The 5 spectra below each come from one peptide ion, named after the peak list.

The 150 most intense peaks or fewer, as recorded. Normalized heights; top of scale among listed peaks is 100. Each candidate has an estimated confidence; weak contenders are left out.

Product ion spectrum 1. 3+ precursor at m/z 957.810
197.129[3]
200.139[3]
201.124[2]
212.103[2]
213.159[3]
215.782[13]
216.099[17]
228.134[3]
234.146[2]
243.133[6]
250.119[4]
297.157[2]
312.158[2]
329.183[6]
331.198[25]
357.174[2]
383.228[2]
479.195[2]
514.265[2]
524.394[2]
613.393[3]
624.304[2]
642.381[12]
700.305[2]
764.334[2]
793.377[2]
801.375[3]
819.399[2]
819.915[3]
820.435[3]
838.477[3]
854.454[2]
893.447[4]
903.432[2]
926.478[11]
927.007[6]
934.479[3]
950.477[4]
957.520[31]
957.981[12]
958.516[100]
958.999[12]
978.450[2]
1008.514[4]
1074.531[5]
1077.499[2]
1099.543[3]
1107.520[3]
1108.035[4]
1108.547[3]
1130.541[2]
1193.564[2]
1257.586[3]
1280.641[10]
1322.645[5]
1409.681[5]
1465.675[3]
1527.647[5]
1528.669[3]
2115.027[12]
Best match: TNLESLVTFAGTDLEGGVC[Carbamidomethyl]QHPTIPSK - strong
Ions assigned: 216.099: b2; 234.146: y2; 312.158: b3-17; 329.183: b3; 331.198: y3; 642.381: y6; 819.399: y15(2+); 1280.641: y12; 1409.681: y13; 2115.027: y20

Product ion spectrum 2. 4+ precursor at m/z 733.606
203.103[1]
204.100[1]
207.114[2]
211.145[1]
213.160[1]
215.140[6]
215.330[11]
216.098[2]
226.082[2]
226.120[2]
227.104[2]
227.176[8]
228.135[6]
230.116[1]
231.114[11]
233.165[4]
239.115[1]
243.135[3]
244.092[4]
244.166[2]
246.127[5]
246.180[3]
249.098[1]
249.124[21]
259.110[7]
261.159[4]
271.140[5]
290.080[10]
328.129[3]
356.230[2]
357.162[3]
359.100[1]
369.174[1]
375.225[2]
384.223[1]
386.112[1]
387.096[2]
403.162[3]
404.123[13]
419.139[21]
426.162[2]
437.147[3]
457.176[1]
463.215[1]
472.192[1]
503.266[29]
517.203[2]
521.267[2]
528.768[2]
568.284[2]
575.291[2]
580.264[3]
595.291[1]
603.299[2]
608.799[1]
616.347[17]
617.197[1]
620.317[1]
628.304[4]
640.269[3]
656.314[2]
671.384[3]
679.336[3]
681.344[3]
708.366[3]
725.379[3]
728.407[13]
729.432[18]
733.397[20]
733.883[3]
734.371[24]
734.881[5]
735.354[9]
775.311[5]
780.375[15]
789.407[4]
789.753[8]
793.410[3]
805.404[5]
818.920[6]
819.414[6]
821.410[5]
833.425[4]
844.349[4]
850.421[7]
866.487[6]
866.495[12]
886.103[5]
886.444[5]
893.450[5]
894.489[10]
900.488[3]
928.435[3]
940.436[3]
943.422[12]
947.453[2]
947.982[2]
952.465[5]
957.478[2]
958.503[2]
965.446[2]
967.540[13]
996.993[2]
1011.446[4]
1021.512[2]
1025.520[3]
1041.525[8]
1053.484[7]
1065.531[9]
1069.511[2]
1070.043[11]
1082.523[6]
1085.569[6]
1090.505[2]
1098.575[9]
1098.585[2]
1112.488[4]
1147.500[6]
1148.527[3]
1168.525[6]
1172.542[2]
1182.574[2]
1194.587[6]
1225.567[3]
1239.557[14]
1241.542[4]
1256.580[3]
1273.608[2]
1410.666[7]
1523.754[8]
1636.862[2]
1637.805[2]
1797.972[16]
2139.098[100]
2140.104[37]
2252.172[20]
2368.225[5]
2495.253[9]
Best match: EFC[Carbamidomethyl]ENLPEDSRETIIMTHILPC[Carbamidomethyl]VK - very strong
Ions assigned: 211.145: int. LP; 215.140: int. TI; 216.098: int. EN-28; 226.082: int. EN-18; 227.104: int. PE; 227.176: int. II; 228.135: int. NL; 239.115: int. TH; 244.092: int. EN; 246.180: y2; 249.124: a2; 259.110: b2-18; 290.080: int. C[Carbamidomethyl]E; 386.112: int. C[Carbamidomethyl]EN-18; 404.123: int. C[Carbamidomethyl]EN; 419.139: b3-18; 437.147: b3; 503.266: y4; 517.203: int. C[Carbamidomethyl]ENL; 616.347: y5; 681.344: y17(3+); 729.432: y6; 775.311: b6-18; 789.407: y20(3+); 866.495: y7; 947.982: y16-18(2+); 967.540: y8; 1021.512: y17(2+); 1070.043: y18(2+); 1098.575: y9; 1797.972: y15; 2139.098: y18; 2140.104: y18+i; 2252.172: y19; 2495.253: y21

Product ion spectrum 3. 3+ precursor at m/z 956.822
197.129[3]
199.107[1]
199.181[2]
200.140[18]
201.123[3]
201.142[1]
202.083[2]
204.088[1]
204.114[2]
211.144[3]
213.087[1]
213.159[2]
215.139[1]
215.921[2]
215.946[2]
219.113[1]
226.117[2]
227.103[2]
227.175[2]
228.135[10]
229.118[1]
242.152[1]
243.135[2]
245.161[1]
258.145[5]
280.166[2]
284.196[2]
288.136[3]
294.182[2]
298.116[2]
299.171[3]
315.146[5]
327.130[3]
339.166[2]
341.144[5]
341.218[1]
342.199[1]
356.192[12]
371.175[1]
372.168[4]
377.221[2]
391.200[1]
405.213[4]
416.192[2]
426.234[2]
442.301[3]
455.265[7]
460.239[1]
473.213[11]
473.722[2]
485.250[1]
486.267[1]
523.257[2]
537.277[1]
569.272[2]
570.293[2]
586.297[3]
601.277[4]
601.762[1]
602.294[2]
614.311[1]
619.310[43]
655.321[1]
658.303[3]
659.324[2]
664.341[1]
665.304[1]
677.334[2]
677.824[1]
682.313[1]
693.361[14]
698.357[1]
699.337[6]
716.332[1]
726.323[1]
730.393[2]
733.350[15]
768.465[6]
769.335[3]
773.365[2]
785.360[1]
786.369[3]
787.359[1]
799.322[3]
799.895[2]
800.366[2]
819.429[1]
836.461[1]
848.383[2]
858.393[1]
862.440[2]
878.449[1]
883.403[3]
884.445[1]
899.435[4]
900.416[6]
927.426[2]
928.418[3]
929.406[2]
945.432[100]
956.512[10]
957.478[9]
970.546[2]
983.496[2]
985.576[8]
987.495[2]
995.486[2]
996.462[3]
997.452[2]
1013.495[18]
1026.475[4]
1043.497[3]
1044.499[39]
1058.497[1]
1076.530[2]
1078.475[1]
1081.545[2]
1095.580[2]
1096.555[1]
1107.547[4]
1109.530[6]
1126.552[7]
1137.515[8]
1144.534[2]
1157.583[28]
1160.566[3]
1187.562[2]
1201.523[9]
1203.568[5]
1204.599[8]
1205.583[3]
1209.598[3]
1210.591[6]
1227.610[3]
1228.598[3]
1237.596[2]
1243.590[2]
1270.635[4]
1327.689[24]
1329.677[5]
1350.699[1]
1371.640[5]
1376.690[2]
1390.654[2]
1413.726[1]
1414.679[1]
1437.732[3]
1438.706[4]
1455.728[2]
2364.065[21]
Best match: NIQVDESNILTWQGLIVPDNPPYDK - very strong
Ions assigned: 197.129: int. VP; 199.181: int. IL-28; 200.140: a2; 201.142: a2+i; 202.083: int. SN; 213.087: int. PD; 213.159: int. IV; 215.139: int. LT; 227.175: int. IL; 228.135: b2; 242.152: int. IQ; 284.196: int. GLI; 288.136: int. TW; 299.171: int. QGL; 315.146: int. WQ; 327.130: int. PDN; 339.166: b3-17; 341.218: int. IQV; 356.192: b3; 372.168: int. WQG; 416.192: int. TWQ; 455.265: b4; 473.213: y8(2+); 485.250: int. WQGL; 570.293: b5; 619.310: y5; 664.341: y12(2+); 682.313: b6-17; 699.337: b6; 716.332: y6-17; 733.350: y6; 769.335: b7-17; 786.369: b7; 848.383: y7; 900.416: b8; 927.426: y8-18; 928.418: y8-17; 945.432: y8; 995.486: b9-18; 996.462: b9-17; 1013.495: b9; 1026.475: y9-18; 1044.499: y9; 1109.530: b10-17; 1126.552: b10; 1157.583: y10; 1209.598: b11-18; 1210.591: b11-17; 1227.610: b11; 1327.689: y12; 1413.726: b12; 1437.732: y13-18; 1438.706: y13-17; 1455.728: y13

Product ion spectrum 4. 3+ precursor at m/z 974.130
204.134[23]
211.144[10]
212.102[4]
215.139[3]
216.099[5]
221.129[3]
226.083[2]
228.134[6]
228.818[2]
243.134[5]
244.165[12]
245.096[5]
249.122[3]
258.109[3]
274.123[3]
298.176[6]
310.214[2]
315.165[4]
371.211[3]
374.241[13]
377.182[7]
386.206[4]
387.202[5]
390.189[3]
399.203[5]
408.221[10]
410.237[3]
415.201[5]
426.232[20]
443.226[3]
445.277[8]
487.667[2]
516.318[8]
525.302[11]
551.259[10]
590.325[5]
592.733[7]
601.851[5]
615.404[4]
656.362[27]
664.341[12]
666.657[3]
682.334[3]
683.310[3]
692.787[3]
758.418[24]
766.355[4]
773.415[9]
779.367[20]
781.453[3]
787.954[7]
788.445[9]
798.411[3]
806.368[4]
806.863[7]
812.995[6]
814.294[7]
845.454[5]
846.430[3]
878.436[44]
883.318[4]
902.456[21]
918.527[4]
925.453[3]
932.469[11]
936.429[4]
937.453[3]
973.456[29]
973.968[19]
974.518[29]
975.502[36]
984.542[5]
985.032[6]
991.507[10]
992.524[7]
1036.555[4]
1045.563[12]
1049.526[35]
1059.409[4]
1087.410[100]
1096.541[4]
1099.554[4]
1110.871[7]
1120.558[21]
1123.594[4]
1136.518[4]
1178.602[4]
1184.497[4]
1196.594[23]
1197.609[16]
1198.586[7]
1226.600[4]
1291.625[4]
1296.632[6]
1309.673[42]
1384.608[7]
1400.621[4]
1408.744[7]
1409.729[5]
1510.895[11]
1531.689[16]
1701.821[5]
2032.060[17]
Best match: NHEC[Carbamidomethyl]C[Carbamidomethyl]IC[Carbamidomethyl]IPLSQVIFFEEQAAGIGK - very strong
Ions assigned: 204.134: y2; 228.134: int. GIG; 298.176: int. PLS; 315.165: int. SQV; 374.241: y4; 426.232: int. PLSQ; 443.226: y9-17(2+); 445.277: y5; 487.667: b7(2+); 516.318: y6; 525.302: int. PLSQV; 592.733: b9(2+); 692.787: b11(2+); 773.415: y8; 806.368: b13(2+); 806.863: b13(2+)+i; 814.294: b6; 902.456: y9; 936.429: b15(2+); 1049.526: y10; 1059.409: a8; 1087.410: b8; 1196.594: y11; 1309.673: y12; 1408.744: y13

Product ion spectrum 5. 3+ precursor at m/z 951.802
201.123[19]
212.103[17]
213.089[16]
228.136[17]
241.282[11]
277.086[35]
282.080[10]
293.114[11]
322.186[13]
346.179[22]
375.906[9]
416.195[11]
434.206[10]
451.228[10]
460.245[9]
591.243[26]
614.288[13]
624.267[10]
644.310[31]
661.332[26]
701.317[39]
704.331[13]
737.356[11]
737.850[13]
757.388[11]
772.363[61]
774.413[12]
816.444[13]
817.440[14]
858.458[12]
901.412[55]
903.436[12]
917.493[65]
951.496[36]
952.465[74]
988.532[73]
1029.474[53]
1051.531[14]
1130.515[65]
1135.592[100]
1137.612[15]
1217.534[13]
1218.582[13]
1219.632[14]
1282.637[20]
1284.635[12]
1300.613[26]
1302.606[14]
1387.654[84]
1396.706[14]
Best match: ANFTNIIETTFTISGLTQEASYEFR - very strong
Ions assigned: 201.123: int. IS; 228.136: int. NI; 293.114: int. YE; 322.186: y2; 416.195: b4-18; 434.206: b4; 451.228: y3; 614.288: y4; 644.310: b6-17; 661.332: b6; 701.317: y5; 757.388: b7-17; 772.363: y6; 774.413: b7; 901.412: y7; 1029.474: y8; 1130.515: y9; 1300.613: y11; 1387.654: y12

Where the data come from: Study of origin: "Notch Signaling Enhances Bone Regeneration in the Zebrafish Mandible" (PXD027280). Sample species: Danio rerio. Homogenized mandible tissue protein (200 µg) digested by FASP with LysC and trypsin, C18 desalted; nanoUPLC 180 min reversed-phase gradient on Q Exactive HF, positive ESI, Top15 data-dependent HCD. Proteins were subjected to digestion with trypsin. Data acquired on Q Exactive HF. Fragments with a clear isotope pattern were recalculated as singly charged ions.